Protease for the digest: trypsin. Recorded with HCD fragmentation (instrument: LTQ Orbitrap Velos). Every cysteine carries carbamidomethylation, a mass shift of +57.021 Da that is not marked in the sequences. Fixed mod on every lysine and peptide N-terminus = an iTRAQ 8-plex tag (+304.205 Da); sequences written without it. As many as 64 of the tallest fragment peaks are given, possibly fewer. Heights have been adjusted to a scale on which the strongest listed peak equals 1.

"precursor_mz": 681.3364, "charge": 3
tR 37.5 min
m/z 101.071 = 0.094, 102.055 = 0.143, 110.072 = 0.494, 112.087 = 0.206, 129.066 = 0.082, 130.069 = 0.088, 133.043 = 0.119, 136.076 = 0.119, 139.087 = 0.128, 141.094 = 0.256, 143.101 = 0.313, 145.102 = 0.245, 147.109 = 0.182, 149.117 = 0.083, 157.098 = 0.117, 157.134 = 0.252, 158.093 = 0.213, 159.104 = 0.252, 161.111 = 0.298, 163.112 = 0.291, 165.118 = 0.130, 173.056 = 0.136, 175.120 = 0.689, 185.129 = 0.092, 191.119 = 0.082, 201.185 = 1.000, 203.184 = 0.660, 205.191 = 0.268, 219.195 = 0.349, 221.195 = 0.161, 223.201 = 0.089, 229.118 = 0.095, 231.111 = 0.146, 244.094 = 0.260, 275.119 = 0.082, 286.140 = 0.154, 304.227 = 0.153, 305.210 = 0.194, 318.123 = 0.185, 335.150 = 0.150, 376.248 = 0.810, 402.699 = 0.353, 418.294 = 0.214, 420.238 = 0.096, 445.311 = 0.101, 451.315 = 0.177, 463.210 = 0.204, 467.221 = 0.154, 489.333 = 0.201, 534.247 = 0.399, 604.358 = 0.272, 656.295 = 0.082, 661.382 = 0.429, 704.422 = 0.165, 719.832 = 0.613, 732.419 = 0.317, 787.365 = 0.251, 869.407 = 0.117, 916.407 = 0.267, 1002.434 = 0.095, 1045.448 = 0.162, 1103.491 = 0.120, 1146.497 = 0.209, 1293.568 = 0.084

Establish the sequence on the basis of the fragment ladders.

Charge 3+ and m/z 681.3364 put the neutral mass of the precursor at 2040.987 Da.

With water plus a proton (19.018) as the starting point, the y ladder from the C-terminus reads:
y1 175.120: +156.102 = R
y2 335.150: +160.030 = C(+57.02)
y3 463.210: +128.060 = Q
y4 534.247: +71.037 = A
Subtract the last y ion from the whole peptide (MH+): 1507.75 = a gap of unknown composition

From a start of one proton (1.007), the b ions read from the N-terminal end:
b1 376.248: +375.241 = A with the terminal +304.21
b2 489.333: +113.085 = L/I
b3 604.358: +115.025 = D
b4 661.382: +57.024 = G
b5 732.419: +71.037 = A

b 732.419 plus y 534.247 differs from the neutral mass plus two protons by 776.34 = a gap of unknown composition

Reading, N- to C-terminus: ALDGA<gap 776.34>AQCR (unresolved stretches are given as masses). Mass does not tell L from I, so L stands for either.

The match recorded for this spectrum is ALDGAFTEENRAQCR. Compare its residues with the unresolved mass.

776.34 = FTEENR (calculated 776.345)
Peptide mass: 2040.995 Da (calculated).

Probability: 99%
Fragment matches: 376.248 b1; 175.120 y1; 719.832 y12^2; 661.382 b4; 534.247 y4; 402.699 y6^2; 732.419 b5; 604.358 b3; 916.407 y7-NH3; 244.094 internal-DGA; 787.365 y6-NH3; 158.093 y1-NH3; 1146.497 y9-NH3; 112.087 immonium R-NH3; 463.210 y3; 489.333 b2; 305.210 cleaved tag; 318.123 y2-NH3; 704.422 a5; 1045.448 y8-NH3; 467.221 y7^2; 286.140 internal-LDG; 335.150 y2; 102.055 immonium E; 133.043 immonium C(cam); 101.071 immonium Q; 1293.568 y10-NH3